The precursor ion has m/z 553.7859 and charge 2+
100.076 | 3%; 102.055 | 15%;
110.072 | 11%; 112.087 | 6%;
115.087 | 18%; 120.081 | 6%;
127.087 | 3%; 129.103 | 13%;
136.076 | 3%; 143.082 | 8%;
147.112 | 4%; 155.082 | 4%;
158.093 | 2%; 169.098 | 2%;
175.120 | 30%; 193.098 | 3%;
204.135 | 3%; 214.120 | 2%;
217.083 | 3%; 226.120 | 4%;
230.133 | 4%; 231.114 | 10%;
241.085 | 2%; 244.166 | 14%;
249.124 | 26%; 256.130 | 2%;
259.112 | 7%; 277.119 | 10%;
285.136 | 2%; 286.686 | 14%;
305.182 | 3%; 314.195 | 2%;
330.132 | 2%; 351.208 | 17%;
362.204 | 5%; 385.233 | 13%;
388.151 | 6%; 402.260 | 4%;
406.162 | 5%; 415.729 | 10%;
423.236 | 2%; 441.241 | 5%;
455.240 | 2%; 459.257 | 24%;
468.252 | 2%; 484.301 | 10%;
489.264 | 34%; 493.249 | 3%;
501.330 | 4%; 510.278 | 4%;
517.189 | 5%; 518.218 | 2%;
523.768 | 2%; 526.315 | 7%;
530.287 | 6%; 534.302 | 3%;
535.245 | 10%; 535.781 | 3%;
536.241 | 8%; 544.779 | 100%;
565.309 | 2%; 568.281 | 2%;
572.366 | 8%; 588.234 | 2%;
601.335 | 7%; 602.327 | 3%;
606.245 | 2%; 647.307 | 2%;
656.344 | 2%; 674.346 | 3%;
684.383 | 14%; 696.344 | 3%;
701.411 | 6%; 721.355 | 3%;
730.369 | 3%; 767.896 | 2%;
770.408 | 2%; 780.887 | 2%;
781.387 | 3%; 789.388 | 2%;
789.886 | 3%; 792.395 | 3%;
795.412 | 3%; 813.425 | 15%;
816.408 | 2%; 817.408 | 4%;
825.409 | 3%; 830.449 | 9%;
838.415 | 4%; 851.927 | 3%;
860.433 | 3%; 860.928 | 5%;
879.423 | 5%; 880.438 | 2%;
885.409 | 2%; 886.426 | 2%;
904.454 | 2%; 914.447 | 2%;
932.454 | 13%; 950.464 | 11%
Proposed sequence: EFEEAVARR 0.99
Modified residues: none
Elemental formula: C47H75N15O16
Share of listed intensity explained: 57%
Backbone bonds with an ion: 7 of 8
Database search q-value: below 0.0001
Order not fixed by the main ion series: A7-R8
Labelled peaks: 175.120 y1 | 402.260 y3 | 501.330 y4 | 572.366 y5 | 286.686 y5++ | 701.411 y6 | 351.208 y6++ | 830.449 y7 | 415.729 y7++ | 489.264 y8++ | 277.119 b2 | 406.162 b3 | 606.245 b5 | 932.454 b8 | 158.093 y1-NH3 | 314.195 y2-NH3 | 385.233 y3-NH3 | 484.301 y4-NH3 | 684.383 y6-NH3 | 813.425 y7-NH3 | 259.112 b2-H2O | 388.151 b3-H2O | 517.189 b4-H2O | 588.234 b5-H2O | 914.447 b8-H2O | 102.055 a1 | 249.124 a2 | 904.454 a8 | 544.779 precursor-H2O++ | 330.132 int EEA | 112.087 immonium R-NH3 | 120.081 immonium F
Likely also present: AAATLHASDIRHESTTGPQSEAAPGTGK, charge 5, m/z 553.08; its peaks: 143.082 b2 | 147.112 y1 | 204.135 y2 | 214.120 b3 | 305.182 y3 | 362.204 y4 | 459.257 y5 | 565.309 b6 | 601.335 y7 | 817.408 y9 | 838.415 b9

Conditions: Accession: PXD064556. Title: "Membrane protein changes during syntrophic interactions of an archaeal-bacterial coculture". Species listed for the study: Nitratidesulfovibrio vulgaris str. Hildenborough and Methanococcus maripaludis S2. Conditions of this sample: material: whole cells; medium: CCMA medium, anaerobic, 37 °C; time: stationary phase. Digested with trypsin. Spectra were recorded on Orbitrap Exploris 480 using HCD fragmentation.